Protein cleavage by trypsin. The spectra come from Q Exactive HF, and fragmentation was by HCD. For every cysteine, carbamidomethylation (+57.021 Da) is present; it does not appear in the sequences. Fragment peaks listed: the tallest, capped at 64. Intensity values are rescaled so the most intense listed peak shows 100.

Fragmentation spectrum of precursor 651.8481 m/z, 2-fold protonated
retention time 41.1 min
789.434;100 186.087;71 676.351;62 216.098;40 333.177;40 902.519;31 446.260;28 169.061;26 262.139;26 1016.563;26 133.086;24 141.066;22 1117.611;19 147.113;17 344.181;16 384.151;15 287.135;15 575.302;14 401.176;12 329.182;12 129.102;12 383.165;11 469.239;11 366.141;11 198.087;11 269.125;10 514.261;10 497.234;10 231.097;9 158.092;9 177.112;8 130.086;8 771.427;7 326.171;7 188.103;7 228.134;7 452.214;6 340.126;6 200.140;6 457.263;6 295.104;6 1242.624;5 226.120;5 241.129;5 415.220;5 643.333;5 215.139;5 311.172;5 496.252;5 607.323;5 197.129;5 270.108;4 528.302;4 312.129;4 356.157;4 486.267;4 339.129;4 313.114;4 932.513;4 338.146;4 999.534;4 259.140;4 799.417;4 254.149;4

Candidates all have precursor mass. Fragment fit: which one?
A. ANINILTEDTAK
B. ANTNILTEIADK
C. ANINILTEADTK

ANTNILTEIADK, labeled B. The number of matched b and y ions is 3 for A, 14 for B and 3 for C.

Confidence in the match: very high
Peak identities: 789.434 = y7; 186.087 = b2; 676.351 = y6; 216.098 = internal-NT; 333.177 = y3; 902.519 = y8; 446.260 = y4; 169.061 = b2-NH3; 262.139 = y2; 1016.563 = y9; 1117.611 = y10; 147.113 = y1; 344.181 = internal-LTE; 384.151 = b4-NH3; 287.135 = b3; 575.302 = y5; 401.176 = b4; 329.182 = internal-TNI; 129.102 = y1-H2O; 383.165 = b4-H2O; 198.087 = internal-NT-H2O; 269.125 = b3-H2O; 514.261 = b5; 497.234 = b5-NH3; 231.097 = internal-TE; 158.092 = a2; 130.086 = y1-NH3; 771.427 = y7-H2O; 326.171 = internal-LTE-H2O; 188.103 = internal-NT-CO; 228.134 = internal-NI; 200.140 = internal-NI-CO; 457.263 = internal-ILTE; 415.220 = internal-TEIA; 643.333 = parent-NH3^2+; 215.139 = internal-LT; 311.172 = internal-TNI-H2O; 496.252 = b5-H2O; 607.323 = y11-H2O^2+; 197.129 = internal-LT-H2O; 270.108 = b3-NH3; 486.267 = a5; 999.534 = y9-NH3; 259.140 = a3